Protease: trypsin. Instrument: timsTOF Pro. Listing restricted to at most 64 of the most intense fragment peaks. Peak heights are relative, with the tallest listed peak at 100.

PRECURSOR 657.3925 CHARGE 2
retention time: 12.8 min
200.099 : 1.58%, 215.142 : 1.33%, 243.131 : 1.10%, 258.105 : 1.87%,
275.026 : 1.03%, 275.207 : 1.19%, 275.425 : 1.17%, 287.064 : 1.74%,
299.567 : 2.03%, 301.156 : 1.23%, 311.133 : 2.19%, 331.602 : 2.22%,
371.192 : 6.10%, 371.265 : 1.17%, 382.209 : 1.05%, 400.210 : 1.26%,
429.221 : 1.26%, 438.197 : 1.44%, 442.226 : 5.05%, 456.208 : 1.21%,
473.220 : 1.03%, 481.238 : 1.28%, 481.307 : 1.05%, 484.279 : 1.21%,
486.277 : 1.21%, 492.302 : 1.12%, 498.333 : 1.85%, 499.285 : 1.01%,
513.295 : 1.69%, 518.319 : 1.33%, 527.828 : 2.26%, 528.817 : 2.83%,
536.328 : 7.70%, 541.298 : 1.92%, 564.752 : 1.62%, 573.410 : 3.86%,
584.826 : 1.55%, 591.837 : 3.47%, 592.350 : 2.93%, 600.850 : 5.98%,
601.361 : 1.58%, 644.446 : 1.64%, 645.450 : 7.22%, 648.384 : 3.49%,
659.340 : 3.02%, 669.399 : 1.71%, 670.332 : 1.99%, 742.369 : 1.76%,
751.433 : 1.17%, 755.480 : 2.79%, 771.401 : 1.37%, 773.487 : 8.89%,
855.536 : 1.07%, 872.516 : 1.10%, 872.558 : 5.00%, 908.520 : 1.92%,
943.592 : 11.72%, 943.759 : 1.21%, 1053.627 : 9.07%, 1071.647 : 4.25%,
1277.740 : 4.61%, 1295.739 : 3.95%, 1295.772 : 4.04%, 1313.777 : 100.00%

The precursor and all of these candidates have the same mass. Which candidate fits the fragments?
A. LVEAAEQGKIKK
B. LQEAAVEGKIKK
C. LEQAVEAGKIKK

It is C, LEQAVEAGKIKK.

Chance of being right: 99%
Identified fragments: parent+ (1313.777), y9+ (943.592), y10-H2O+ (1053.627), y7+ (773.487), y10++ (536.328), b3+ (371.192), y11++ (600.850), b4+ (442.226), y8+ (872.558), y10+ (1071.647), y5+ (573.410), parent-H2O++ (648.384), y11-H2O++ (591.837), y7-H2O+ (755.480), b6+ (670.332), b5+ (541.298), y6+ (644.446), a2+ (215.142), y2+ (275.207), y3-NH3+ (371.265), b2+ (243.131), y8-NH3+ (855.536)